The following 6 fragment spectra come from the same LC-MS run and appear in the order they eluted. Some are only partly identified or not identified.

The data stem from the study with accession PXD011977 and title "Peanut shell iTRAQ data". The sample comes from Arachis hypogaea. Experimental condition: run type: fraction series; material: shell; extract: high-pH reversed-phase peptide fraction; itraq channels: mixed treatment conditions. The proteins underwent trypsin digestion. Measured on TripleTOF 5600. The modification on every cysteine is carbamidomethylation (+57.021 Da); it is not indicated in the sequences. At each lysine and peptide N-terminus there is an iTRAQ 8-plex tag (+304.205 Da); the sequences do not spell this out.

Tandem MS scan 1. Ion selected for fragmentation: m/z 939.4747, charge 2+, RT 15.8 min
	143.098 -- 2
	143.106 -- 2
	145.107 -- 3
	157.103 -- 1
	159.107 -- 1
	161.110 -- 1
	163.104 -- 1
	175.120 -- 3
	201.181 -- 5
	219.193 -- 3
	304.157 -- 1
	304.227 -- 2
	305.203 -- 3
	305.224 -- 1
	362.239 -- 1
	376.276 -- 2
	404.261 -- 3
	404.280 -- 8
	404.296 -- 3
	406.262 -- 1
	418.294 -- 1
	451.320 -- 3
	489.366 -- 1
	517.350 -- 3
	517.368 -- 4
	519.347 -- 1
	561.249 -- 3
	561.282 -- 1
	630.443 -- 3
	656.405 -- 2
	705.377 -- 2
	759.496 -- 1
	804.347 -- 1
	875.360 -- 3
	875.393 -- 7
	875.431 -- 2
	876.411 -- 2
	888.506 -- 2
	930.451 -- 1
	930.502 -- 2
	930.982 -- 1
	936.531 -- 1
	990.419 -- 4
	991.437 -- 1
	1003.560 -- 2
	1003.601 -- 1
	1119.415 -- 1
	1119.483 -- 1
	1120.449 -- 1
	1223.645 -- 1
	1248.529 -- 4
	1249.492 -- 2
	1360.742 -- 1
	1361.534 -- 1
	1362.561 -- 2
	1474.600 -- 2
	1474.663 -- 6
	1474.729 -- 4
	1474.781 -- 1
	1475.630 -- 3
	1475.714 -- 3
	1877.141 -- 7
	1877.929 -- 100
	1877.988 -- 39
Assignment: VLLEEN[+0.9840]AGGEQEER
How sure: 90%
Alternative assignments: -
Measured neutral mass: 1876.935 Da
Fragment ions:
	143.098 -- 2 ?
	143.106 -- 2 ?
	145.107 -- 3 ?
	157.103 -- 1 ?
	159.107 -- 1 ?
	161.110 -- 1 ?
	163.104 -- 1 ?
	175.120 -- 3 y1
	201.181 -- 5 ?
	219.193 -- 3 ?
	304.157 -- 1 y2
	304.227 -- 2 ?
	305.203 -- 3 ?
	305.224 -- 1 ?
	362.239 -- 1 ?
	376.276 -- 2 ?
	404.261 -- 3 ?
	404.280 -- 8 b1
	404.296 -- 3 ?
	406.262 -- 1 ?
	418.294 -- 1 ?
	451.320 -- 3 ?
	489.366 -- 1 a2
	517.350 -- 3 ?
	517.368 -- 4 b2
	519.347 -- 1 ?
	561.249 -- 3 ?
	561.282 -- 1 ?
	630.443 -- 3 b3
	656.405 -- 2 ?
	705.377 -- 2 ?
	759.496 -- 1 b4
	804.347 -- 1 y7
	875.360 -- 3 ?
	875.393 -- 7 y8
	875.431 -- 2 ?
	876.411 -- 2 ?
	888.506 -- 2 ?
	930.451 -- 1 precursor-18^2
	930.502 -- 2 ?
	930.982 -- 1 ?
	936.531 -- 1 ?
	990.419 -- 4 y9
	991.437 -- 1 ?
	1003.560 -- 2 b6
	1003.601 -- 1 ?
	1119.415 -- 1 ?
	1119.483 -- 1 ?
	1120.449 -- 1 ?
	1223.645 -- 1 ?
	1248.529 -- 4 ?
	1249.492 -- 2 ?
	1360.742 -- 1 ?
	1361.534 -- 1 ?
	1362.561 -- 2 ?
	1474.600 -- 2 ?
	1474.663 -- 6 y13
	1474.729 -- 4 ?
	1474.781 -- 1 ?
	1475.630 -- 3 ?
	1475.714 -- 3 ?
	1877.141 -- 7 ?
	1877.929 -- 100 precursor
	1877.988 -- 39 ?

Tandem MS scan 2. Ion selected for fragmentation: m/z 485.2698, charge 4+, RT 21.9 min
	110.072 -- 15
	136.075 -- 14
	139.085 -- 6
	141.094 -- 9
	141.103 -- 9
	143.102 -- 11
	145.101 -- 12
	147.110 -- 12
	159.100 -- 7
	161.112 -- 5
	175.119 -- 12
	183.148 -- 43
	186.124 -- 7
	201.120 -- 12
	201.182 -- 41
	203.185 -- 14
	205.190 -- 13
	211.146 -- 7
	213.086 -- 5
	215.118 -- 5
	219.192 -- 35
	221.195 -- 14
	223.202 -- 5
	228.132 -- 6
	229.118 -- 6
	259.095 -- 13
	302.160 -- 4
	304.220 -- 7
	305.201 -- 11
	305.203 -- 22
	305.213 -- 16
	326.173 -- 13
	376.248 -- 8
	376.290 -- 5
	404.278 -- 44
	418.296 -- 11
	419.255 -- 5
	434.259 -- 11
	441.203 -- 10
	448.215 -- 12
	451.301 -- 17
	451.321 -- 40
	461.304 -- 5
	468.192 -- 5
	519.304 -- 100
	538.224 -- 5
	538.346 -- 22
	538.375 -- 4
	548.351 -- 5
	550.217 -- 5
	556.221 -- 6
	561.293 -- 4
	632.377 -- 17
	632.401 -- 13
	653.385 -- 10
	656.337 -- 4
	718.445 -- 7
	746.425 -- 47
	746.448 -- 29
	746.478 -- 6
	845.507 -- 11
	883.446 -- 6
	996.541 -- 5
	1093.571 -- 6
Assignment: VDLNVPLDDN[+0.9840]SK
How sure: 95%
Alternative assignments: -
Measured neutral mass: 1937.050 Da
Fragment ions:
	110.072 -- 15 ?
	136.075 -- 14 ?
	139.085 -- 6 ?
	141.094 -- 9 ?
	141.103 -- 9 ?
	143.102 -- 11 ?
	145.101 -- 12 ?
	147.110 -- 12 ?
	159.100 -- 7 ?
	161.112 -- 5 ?
	175.119 -- 12 ?
	183.148 -- 43 ?
	186.124 -- 7 ?
	201.120 -- 12 ?
	201.182 -- 41 ?
	203.185 -- 14 ?
	205.190 -- 13 ?
	211.146 -- 7 ?
	213.086 -- 5 ?
	215.118 -- 5 ?
	219.192 -- 35 ?
	221.195 -- 14 ?
	223.202 -- 5 ?
	228.132 -- 6 ?
	229.118 -- 6 ?
	259.095 -- 13 ?
	302.160 -- 4 ?
	304.220 -- 7 ?
	305.201 -- 11 ?
	305.203 -- 22 ?
	305.213 -- 16 cleaved tag
	326.173 -- 13 internal-PLD
	376.248 -- 8 ?
	376.290 -- 5 a1
	404.278 -- 44 b1
	418.296 -- 11 ?
	419.255 -- 5 ?
	434.259 -- 11 ?
	441.203 -- 10 ?
	448.215 -- 12 ?
	451.301 -- 17 ?
	451.321 -- 40 y1
	461.304 -- 5 ?
	468.192 -- 5 ?
	519.304 -- 100 b2
	538.224 -- 5 ?
	538.346 -- 22 y2
	538.375 -- 4 ?
	548.351 -- 5 ?
	550.217 -- 5 ?
	556.221 -- 6 ?
	561.293 -- 4 ?
	632.377 -- 17 ?
	632.401 -- 13 b3
	653.385 -- 10 y3
	656.337 -- 4 ?
	718.445 -- 7 a4
	746.425 -- 47 b4
	746.448 -- 29 ?
	746.478 -- 6 ?
	845.507 -- 11 b5
	883.446 -- 6 y5
	996.541 -- 5 ?
	1093.571 -- 6 y7

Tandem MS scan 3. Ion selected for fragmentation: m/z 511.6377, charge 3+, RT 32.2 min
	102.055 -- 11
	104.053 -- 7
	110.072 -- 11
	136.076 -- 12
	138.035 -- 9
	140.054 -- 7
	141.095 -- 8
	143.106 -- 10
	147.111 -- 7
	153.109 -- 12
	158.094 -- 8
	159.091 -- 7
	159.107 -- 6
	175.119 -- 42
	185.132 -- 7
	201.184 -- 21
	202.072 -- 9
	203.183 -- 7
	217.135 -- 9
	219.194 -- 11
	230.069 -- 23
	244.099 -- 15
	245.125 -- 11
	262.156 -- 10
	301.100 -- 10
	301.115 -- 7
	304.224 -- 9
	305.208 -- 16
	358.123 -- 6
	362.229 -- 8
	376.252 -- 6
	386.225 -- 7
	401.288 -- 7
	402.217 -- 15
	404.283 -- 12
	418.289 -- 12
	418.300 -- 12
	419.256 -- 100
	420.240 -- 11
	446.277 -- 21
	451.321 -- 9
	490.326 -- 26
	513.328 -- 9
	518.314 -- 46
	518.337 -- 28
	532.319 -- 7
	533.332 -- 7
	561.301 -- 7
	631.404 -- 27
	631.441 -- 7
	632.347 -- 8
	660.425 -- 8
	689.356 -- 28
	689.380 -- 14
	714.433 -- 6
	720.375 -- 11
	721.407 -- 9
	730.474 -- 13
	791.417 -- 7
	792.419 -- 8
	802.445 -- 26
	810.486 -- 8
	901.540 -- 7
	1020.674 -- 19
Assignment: NVLVIGADALSR at M+1
How sure: 90%
Alternative assignments: -
From protein: beta-ketoacyl-[acyl-carrier-protein] synthase III (KASIII-1, D8KXZ1)
Measured neutral mass: 1531.891 Da (M+1 peak)
Fragment ions:
	102.055 -- 11 ?
	104.053 -- 7 ?
	110.072 -- 11 ?
	136.076 -- 12 ?
	138.035 -- 9 ?
	140.054 -- 7 ?
	141.095 -- 8 ?
	143.106 -- 10 ?
	147.111 -- 7 ?
	153.109 -- 12 ?
	158.094 -- 8 y1-17
	159.091 -- 7 ?
	159.107 -- 6 ?
	175.119 -- 42 y1
	185.132 -- 7 ?
	201.184 -- 21 ?
	202.072 -- 9 ?
	203.183 -- 7 ?
	217.135 -- 9 ?
	219.194 -- 11 ?
	230.069 -- 23 ?
	244.099 -- 15 ?
	245.125 -- 11 y2-17
	262.156 -- 10 y2
	301.100 -- 10 ?
	301.115 -- 7 ?
	304.224 -- 9 ?
	305.208 -- 16 ?
	358.123 -- 6 ?
	362.229 -- 8 ?
	376.252 -- 6 ?
	386.225 -- 7 ?
	401.288 -- 7 ?
	402.217 -- 15 ?
	404.283 -- 12 ?
	418.289 -- 12 ?
	418.300 -- 12 ?
	419.256 -- 100 b1
	420.240 -- 11 ?
	446.277 -- 21 y4
	451.321 -- 9 ?
	490.326 -- 26 a2
	513.328 -- 9 ?
	518.314 -- 46 ?
	518.337 -- 28 ?
	532.319 -- 7 ?
	533.332 -- 7 ?
	561.301 -- 7 y5
	631.404 -- 27 b3
	631.441 -- 7 ?
	632.347 -- 8 y6
	660.425 -- 8 ?
	689.356 -- 28 y7
	689.380 -- 14 ?
	714.433 -- 6 ?
	720.375 -- 11 ?
	721.407 -- 9 ?
	730.474 -- 13 b4
	791.417 -- 7 ?
	792.419 -- 8 ?
	802.445 -- 26 y8
	810.486 -- 8 ?
	901.540 -- 7 ?
	1020.674 -- 19 ?

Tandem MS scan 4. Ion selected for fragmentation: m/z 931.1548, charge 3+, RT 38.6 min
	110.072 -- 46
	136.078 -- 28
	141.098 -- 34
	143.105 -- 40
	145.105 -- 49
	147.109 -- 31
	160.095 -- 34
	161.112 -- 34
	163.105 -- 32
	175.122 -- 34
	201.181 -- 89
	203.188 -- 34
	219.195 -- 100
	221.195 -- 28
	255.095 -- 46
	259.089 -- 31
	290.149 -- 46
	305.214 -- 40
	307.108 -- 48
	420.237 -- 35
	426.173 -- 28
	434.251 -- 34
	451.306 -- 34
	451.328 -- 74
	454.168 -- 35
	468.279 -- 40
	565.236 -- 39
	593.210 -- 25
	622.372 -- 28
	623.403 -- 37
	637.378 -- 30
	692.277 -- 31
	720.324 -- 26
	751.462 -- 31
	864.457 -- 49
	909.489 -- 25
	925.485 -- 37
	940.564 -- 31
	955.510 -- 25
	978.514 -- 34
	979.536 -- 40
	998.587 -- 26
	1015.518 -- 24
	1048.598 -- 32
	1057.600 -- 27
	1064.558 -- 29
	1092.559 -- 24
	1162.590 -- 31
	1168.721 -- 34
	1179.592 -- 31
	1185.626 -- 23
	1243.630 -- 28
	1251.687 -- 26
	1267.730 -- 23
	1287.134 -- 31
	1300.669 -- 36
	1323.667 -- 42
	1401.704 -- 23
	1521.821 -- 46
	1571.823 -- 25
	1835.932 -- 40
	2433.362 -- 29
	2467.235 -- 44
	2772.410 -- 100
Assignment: no peptide assigned
Measured neutral mass: 2790.443 Da

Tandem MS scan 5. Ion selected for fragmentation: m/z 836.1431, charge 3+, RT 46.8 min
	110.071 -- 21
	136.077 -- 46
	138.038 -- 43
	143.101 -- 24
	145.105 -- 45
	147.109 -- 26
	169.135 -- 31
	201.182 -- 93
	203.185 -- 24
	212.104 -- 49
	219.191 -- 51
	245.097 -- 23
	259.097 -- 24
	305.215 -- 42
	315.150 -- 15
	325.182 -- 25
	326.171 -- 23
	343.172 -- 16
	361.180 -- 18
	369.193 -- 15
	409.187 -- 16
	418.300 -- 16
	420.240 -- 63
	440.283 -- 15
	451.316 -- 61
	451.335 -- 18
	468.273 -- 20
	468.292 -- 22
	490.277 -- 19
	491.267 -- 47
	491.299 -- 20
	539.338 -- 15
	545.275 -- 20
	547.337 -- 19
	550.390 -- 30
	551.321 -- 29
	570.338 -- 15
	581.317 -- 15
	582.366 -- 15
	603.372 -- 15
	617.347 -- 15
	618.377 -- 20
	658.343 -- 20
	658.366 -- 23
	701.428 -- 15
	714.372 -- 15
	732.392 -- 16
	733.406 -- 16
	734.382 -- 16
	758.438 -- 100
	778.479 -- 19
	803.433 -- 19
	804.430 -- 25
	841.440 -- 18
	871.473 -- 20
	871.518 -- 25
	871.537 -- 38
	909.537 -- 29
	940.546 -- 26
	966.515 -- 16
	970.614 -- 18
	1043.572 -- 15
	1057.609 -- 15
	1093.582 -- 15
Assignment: DAPLGIVSQSPNIMDLVK at M+1
How sure: 45%
Alternative assignments: DAPLGIVSQSPN[+0.9840]IMDLVK (confidence 30%); DAPLGIVSQ[+0.9840]SPNIMDLVK (confidence 10%)
Measured neutral mass: 2505.407 Da (M+1 peak)
Fragment ions for the first candidate:
	110.071 -- 21 ?
	136.077 -- 46 ?
	138.038 -- 43 ?
	143.101 -- 24 ?
	145.105 -- 45 ?
	147.109 -- 26 ?
	169.135 -- 31 ?
	201.182 -- 93 ?
	203.185 -- 24 ?
	212.104 -- 49 ?
	219.191 -- 51 ?
	245.097 -- 23 ?
	259.097 -- 24 ?
	305.215 -- 42 cleaved tag
	315.150 -- 15 ?
	325.182 -- 25 ?
	326.171 -- 23 ?
	343.172 -- 16 ?
	361.180 -- 18 ?
	369.193 -- 15 ?
	409.187 -- 16 ?
	418.300 -- 16 ?
	420.240 -- 63 b1
	440.283 -- 15 ?
	451.316 -- 61 y1
	451.335 -- 18 ?
	468.273 -- 20 ?
	468.292 -- 22 ?
	490.277 -- 19 ?
	491.267 -- 47 b2
	491.299 -- 20 ?
	539.338 -- 15 ?
	545.275 -- 20 ?
	547.337 -- 19 ?
	550.390 -- 30 y2
	551.321 -- 29 ?
	570.338 -- 15 ?
	581.317 -- 15 ?
	582.366 -- 15 ?
	603.372 -- 15 ?
	617.347 -- 15 ?
	618.377 -- 20 ?
	658.343 -- 20 ?
	658.366 -- 23 ?
	701.428 -- 15 ?
	714.372 -- 15 ?
	732.392 -- 16 ?
	733.406 -- 16 ?
	734.382 -- 16 ?
	758.438 -- 100 b5
	778.479 -- 19 ?
	803.433 -- 19 ?
	804.430 -- 25 ?
	841.440 -- 18 ?
	871.473 -- 20 ?
	871.518 -- 25 b6
	871.537 -- 38 ?
	909.537 -- 29 y5
	940.546 -- 26 ?
	966.515 -- 16 ?
	970.614 -- 18 ?
	1043.572 -- 15 ?
	1057.609 -- 15 b8
	1093.582 -- 15 ?

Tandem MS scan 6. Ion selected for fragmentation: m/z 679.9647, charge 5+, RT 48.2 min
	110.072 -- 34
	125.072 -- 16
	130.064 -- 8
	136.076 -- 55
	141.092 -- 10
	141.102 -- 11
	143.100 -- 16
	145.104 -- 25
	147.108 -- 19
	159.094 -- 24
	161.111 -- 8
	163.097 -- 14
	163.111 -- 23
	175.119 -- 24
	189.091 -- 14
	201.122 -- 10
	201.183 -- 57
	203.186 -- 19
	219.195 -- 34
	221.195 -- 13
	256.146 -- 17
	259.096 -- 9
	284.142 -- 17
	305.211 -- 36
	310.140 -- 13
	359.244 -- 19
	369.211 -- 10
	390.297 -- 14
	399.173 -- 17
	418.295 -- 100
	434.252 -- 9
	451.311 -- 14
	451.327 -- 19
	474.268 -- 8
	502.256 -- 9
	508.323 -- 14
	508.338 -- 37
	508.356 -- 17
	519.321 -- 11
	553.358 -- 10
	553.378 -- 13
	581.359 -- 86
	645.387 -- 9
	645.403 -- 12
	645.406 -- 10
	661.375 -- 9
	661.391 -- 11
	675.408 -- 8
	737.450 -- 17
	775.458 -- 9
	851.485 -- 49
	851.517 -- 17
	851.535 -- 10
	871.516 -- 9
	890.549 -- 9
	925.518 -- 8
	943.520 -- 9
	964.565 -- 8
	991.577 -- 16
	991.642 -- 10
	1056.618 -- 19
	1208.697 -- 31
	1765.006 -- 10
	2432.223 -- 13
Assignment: IYVGNLPWDVDN[+0.9840]GRLEQIFSEHGK
How sure: 65%
Alternative assignments: IYVGNLPWDVDNGRLEQIFSEHGK at M+1 (confidence 20%)
Measured neutral mass: 3394.787 Da
Fragment ions for the first candidate:
	110.072 -- 34 imm(H)
	125.072 -- 16 ?
	130.064 -- 8 ?
	136.076 -- 55 imm(Y)
	141.092 -- 10 ?
	141.102 -- 11 ?
	143.100 -- 16 ?
	145.104 -- 25 ?
	147.108 -- 19 ?
	159.094 -- 24 imm(W)
	161.111 -- 8 ?
	163.097 -- 14 ?
	163.111 -- 23 ?
	175.119 -- 24 ?
	189.091 -- 14 ?
	201.122 -- 10 ?
	201.183 -- 57 ?
	203.186 -- 19 ?
	219.195 -- 34 ?
	221.195 -- 13 ?
	256.146 -- 17 ?
	259.096 -- 9 ?
	284.142 -- 17 ?
	305.211 -- 36 cleaved tag
	310.140 -- 13 ?
	359.244 -- 19 ?
	369.211 -- 10 ?
	390.297 -- 14 a1
	399.173 -- 17 ?
	418.295 -- 100 b1
	434.252 -- 9 ?
	451.311 -- 14 y1
	451.327 -- 19 ?
	474.268 -- 8 ?
	502.256 -- 9 ?
	508.323 -- 14 ?
	508.338 -- 37 y2
	508.356 -- 17 ?
	519.321 -- 11 ?
	553.358 -- 10 a2
	553.378 -- 13 ?
	581.359 -- 86 b2
	645.387 -- 9 ?
	645.403 -- 12 y3
	645.406 -- 10 ?
	661.375 -- 9 ?
	661.391 -- 11 ?
	675.408 -- 8 ?
	737.450 -- 17 b4
	775.458 -- 9 ?
	851.485 -- 49 b5
	851.517 -- 17 ?
	851.535 -- 10 ?
	871.516 -- 9 ?
	890.549 -- 9 ?
	925.518 -- 8 ?
	943.520 -- 9 ?
	964.565 -- 8 b6
	991.577 -- 16 ?
	991.642 -- 10 ?
	1056.618 -- 19 ?
	1208.697 -- 31 ?
	1765.006 -- 10 ?
	2432.223 -- 13 y18